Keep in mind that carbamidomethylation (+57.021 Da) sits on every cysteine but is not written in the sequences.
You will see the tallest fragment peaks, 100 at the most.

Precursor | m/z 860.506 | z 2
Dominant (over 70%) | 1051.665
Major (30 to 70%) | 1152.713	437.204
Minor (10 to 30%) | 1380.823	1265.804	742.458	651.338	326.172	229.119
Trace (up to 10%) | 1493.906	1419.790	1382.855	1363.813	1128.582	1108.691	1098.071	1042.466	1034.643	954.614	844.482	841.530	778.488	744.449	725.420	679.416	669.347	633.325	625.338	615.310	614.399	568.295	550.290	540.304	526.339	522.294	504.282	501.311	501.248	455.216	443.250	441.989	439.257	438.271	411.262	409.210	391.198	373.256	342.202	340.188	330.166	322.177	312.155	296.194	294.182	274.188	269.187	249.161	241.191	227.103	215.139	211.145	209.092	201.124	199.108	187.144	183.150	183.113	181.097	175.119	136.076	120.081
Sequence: EPLDITPLVQLQVVR [99%]
Modified residues: none
Formula: C78H134N20O23
Explained intensity: 82%
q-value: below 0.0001
Protein's organism: Gibberella zeae
Peak annotations:
175.12: y1
183.15: internal PL-CO
187.14: internal IT-CO
199.11: a2
201.12: internal LD-CO
209.09: b2-H2O
211.15: internal PL
215.14: internal IT
227.10: b2
229.12: internal LD
274.19: y2
312.16: internal DIT-H2O
322.18: b3-H2O
326.17: internal PLD
330.17: internal DIT
340.19: b3
342.20: internal LDI
373.26: y3
411.26: internal TPLV
437.20: b4-H2O
438.27: internal PLVQ
439.26: internal PLDI
443.25: internal LDIT
455.22: b4
501.31: y4
526.34: y9++
540.30: a5
550.29: b5-H2O
568.30: b5
614.40: y5
651.34: b6-H2O
669.35: b6
679.42: internal PLVQLQ
742.46: y6
841.53: y7
954.61: y8
1034.64: y9-NH3
1051.67: y9
1152.71: y10
1265.80: y11
1380.82: y12
1493.91: y13

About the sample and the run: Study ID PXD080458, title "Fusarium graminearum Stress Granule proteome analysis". Sample: Fusarium graminearum. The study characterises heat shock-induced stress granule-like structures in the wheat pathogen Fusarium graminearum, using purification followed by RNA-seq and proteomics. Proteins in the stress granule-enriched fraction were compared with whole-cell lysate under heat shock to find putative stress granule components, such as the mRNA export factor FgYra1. Sample conditions: extract: stress granule-enriched fraction. Proteins were digested with trypsin. Which instrument? Q Exactive.